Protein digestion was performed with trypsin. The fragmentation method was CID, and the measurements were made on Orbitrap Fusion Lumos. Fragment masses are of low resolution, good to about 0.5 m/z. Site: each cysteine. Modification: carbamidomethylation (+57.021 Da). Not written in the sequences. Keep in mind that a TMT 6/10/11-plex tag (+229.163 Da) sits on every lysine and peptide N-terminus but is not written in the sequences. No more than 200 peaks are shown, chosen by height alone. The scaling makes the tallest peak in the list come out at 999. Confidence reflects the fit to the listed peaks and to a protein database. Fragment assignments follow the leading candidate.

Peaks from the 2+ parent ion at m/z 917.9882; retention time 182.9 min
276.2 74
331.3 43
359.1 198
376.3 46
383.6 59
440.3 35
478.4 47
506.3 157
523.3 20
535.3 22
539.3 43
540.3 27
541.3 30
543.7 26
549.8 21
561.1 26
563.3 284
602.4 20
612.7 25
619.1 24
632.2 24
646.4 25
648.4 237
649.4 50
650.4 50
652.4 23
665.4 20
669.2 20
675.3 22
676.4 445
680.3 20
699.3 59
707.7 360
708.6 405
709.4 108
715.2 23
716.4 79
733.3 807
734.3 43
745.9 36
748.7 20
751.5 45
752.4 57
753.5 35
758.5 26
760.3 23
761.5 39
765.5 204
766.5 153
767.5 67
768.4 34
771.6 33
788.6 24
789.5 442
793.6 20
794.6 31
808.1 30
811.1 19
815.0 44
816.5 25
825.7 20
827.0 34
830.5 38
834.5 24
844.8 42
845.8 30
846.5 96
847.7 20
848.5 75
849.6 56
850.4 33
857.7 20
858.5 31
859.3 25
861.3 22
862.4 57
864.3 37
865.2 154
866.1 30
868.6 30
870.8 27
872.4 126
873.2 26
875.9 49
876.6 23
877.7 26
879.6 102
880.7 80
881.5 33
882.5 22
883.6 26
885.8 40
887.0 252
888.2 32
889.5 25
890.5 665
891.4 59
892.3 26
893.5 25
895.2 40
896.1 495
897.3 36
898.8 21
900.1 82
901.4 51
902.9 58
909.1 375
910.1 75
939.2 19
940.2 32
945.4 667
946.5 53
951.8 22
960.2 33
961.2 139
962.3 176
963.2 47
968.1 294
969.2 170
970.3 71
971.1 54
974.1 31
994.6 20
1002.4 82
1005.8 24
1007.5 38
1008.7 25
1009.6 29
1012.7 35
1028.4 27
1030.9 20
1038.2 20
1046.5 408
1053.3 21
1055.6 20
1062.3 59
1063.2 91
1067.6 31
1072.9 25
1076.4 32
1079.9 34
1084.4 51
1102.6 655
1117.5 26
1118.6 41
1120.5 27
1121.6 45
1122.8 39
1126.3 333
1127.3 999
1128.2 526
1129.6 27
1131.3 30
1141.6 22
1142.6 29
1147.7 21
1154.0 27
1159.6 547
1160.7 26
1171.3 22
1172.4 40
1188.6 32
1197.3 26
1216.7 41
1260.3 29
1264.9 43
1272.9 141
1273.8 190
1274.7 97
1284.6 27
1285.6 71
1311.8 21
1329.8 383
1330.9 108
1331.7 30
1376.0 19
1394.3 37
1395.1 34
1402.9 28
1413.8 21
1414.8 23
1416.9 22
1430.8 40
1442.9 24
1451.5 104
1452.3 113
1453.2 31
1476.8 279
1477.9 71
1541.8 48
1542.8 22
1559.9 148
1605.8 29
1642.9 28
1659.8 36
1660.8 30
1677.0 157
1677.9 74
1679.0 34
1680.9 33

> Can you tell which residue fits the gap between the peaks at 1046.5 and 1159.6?
The observed gap, 113.1, agrees with the residue mass of leucine or isoleucine (L/I), 113.1.

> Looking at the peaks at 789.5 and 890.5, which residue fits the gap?
Peak-to-peak difference 101.0; matches threonine (T), residue mass 101.0.

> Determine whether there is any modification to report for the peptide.
No, none to report.

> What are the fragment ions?
  276.2 y2+ +TR
  733.3 y6+
  848.5 y7+ +D
  945.4 y8+ +P
  1046.5 y9+ +T
  1159.6 y10+ +L
  1272.9 y11+ +I
  1476.8 y13+ +FG
  359.1 b1+ +E
  563.3 b3+ +FG
  676.4 b4+ +I
  789.5 b5+ +L
  890.5 b6+ +T
  1102.6 b8+ +PD
  1216.7 b9+ +N
  1430.8 b11+ +LT
  1559.9 b12+ +E
  602.4 y5-NH3+
  1141.6 y10-H2O+
  1142.6 y10-NH3+
  872.4 b6-H2O+
  1541.8 b12-H2O+
  1642.9 b13-H2O+
  331.3 a1+
  478.4 a2+
  535.3 a3+
  648.4 a4+
  761.5 a5+
  506.3 y4+ or b2+
  1329.8 y12+ or b10+
  909.1 p-H2O++
  734.3 y6+ isotope
  873.2 b6-H2O+ isotope
  891.4 b6+ isotope
  946.5 y8+ isotope
  1160.7 y10+ isotope
  1477.9 y13+ isotope

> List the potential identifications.
EFGILTPDNLTETR - 99%

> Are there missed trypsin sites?
No site was missed.

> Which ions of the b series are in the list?
b1, b3, b4, b5, b6, b8, b9, b11 and b12.